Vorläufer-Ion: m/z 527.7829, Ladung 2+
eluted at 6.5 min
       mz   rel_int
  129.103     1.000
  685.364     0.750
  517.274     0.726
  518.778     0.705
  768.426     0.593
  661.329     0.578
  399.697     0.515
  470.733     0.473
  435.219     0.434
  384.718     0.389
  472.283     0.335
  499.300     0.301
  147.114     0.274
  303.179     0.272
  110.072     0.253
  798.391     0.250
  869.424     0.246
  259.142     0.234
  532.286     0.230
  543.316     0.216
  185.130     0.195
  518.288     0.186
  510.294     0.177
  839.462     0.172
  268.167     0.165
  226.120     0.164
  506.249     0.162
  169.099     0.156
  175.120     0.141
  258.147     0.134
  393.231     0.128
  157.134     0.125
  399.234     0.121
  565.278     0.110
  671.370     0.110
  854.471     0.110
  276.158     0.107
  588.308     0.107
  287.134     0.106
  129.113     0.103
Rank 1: QSAPQAPVEK
Probability: 99%
Calculated monoisotopic mass: 1053.5455 Da
Error: +5.5 ppm
Backbone bonds with an ion: 7 of 9
From protein: DUF3787 domain-containing protein (DEACI_1097, A0A8S0WMB6)
Protein's organism: Acididesulfobacillus acetoxydans
Measured neutral mass: 1053.551 Da
Residues whose order the peaks leave open: Q1-S2, P7-V8
Identified fragments: 129.103 -> y1-18, 147.114 -> y1, 258.147 -> y2-18, 259.142 -> a3, 268.167 -> int APV, 276.158 -> y2, 287.134 -> b3, 384.718 -> y7^2, 472.283 -> y4, 518.778 -> prec-18^2, 543.316 -> y5, 565.278 -> b6-18, 671.370 -> y6, 768.426 -> y7, 839.462 -> y8

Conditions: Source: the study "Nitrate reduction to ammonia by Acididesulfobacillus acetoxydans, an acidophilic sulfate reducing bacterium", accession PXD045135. The sample was prepared from Acididesulfobacillus acetoxydans. The sample: strain: DSM 29876; material: cells; medium: anoxic basal medium with glycerol and yeast extract; time: mid-exponential phase; treatment: nitrate as electron acceptor (20 mM nitrate). Peptides were produced with trypsin as the protease. MS instrument: Orbitrap Exploris 480 | fragmentation: HCD.